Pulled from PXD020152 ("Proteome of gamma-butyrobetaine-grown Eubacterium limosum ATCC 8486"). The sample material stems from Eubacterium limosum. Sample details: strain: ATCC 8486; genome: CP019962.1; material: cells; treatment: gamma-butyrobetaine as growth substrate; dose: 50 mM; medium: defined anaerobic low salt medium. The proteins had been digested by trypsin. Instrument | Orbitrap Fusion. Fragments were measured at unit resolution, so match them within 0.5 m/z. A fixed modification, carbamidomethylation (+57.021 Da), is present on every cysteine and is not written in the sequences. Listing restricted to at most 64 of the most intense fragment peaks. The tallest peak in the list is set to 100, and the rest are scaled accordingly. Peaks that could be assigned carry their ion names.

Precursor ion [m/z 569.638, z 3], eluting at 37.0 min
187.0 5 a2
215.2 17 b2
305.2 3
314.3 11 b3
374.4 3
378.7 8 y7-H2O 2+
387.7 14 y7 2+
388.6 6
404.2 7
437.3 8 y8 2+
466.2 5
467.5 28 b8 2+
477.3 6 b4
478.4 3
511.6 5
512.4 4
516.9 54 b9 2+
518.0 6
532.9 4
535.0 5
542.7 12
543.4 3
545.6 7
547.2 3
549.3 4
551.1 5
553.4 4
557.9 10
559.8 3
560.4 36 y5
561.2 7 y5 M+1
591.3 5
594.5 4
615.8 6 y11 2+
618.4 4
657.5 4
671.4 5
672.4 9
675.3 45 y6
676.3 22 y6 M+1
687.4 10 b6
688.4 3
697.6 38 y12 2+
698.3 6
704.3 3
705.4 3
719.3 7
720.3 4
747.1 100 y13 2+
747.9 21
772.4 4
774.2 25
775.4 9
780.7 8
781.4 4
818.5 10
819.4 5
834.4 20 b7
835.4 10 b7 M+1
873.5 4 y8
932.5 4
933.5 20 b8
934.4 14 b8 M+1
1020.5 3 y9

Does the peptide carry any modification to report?
No reportable modification.

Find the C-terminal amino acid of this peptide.
Lysine, symbol K.

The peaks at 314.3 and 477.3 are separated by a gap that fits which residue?
Gap: 163.0 | Match: tyrosine (Y) | Residue mass: 163.1

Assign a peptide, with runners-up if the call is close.
DVVYPLFVVDGENIK, almost certain, 99%

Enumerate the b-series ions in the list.
b2, b3, b4, b6, b7, b8 and b9.